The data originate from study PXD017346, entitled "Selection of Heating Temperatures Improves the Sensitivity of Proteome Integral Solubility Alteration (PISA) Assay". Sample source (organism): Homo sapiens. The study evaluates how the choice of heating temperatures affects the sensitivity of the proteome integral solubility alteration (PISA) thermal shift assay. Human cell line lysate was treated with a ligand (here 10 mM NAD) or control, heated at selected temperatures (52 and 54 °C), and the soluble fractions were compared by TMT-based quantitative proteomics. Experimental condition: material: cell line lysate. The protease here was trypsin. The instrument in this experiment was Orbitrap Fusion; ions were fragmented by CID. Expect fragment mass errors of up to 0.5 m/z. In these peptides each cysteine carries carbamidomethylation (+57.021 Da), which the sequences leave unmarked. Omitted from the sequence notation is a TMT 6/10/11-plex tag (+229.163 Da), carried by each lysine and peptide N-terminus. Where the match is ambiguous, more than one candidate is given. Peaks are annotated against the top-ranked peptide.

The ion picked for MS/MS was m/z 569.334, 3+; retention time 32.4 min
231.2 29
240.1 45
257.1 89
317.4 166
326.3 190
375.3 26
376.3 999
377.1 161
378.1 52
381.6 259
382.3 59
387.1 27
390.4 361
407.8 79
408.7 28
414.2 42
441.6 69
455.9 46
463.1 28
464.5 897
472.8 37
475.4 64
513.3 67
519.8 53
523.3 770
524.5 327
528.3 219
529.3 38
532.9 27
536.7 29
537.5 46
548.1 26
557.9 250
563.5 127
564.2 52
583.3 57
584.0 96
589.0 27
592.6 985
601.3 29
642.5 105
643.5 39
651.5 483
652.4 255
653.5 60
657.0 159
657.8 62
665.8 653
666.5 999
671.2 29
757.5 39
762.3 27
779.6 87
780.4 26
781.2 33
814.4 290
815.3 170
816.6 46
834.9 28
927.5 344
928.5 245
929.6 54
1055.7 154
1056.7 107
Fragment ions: y1 = 376.3 | y2 = 523.3 | y3 = 651.5 | y3²⁺ = 326.3 | y4 = 779.6 | y4²⁺ = 390.4 | y6²⁺ = 475.4 | y7²⁺ = 532.9 | b2 = 414.2 | b3 = 513.3 | b4 = 642.5 | b5 = 757.5 | b6 = 814.4 | b6²⁺ = 407.8 | b7 = 927.5 | b7²⁺ = 464.5 | b8 = 1055.7 | b8²⁺ = 528.3 | b9²⁺ = 592.6 | b10²⁺ = 665.8 | b10-H2O²⁺ = 657.0 | p-H2O³⁺ = 563.5 | y1 M+1 = 377.1 | y2 M+1 = 524.5 | b4 M+1 = 643.5 | y3 M+1 = 652.4 | y4 M+1 = 780.4 | b6 M+1 = 815.3 | b7 M+1 = 928.5 | b8 M+1 = 1056.7
Peptide: LAVEDGLQQFK
Confidence in the match: almost certain, 99%
Mods: only the fixed ones
Calculated monoisotopic mass: 1704.9816 Da
Backbone bonds with an ion: 9 of 10
Source protein: Meiosis 1 arrest protein (M1AP, Q8TC57)
Position in protein: 114-124
Taxon: Homo sapiens
Residues whose order the peaks leave open: L1-A2